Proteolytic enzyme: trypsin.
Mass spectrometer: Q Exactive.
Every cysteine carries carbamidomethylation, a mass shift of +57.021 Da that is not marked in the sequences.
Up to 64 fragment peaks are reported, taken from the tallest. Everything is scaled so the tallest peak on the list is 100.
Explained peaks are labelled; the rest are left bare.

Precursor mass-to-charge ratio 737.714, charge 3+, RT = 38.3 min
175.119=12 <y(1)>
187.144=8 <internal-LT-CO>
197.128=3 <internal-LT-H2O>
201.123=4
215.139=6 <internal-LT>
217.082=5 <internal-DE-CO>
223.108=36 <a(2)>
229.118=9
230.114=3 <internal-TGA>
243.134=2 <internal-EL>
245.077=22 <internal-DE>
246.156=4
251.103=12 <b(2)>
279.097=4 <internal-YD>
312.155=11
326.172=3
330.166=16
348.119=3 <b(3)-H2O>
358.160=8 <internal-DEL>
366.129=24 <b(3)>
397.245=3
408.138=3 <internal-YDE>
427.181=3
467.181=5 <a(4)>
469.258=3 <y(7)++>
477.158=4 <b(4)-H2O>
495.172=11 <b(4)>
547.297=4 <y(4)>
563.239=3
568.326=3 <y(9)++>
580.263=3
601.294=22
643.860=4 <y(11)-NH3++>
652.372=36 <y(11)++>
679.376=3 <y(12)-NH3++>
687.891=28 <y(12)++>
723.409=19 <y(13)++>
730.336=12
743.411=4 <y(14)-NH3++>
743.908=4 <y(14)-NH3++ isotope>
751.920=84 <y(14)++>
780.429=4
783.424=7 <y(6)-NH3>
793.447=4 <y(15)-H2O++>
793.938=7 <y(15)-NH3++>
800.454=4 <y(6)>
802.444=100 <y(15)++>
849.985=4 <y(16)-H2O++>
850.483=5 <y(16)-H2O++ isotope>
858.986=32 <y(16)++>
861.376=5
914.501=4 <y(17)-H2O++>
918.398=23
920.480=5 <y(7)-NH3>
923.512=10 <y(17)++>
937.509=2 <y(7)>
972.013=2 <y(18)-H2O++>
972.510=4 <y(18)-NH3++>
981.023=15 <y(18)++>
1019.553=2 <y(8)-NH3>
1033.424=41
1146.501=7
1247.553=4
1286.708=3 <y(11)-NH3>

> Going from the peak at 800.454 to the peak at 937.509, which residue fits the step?
gap=137.055; residue=histidine (H); residue mass=137.059

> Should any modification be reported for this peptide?
None to report.

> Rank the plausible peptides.
SYDELTGAAPAVVHPRPFQR
ID confidence: 99%

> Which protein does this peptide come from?
Maltokinase (FRAAL5901, Q0RDE3), residues 295 to 314.

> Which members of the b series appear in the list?
b2, b3 and b4.

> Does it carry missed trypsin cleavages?
None present.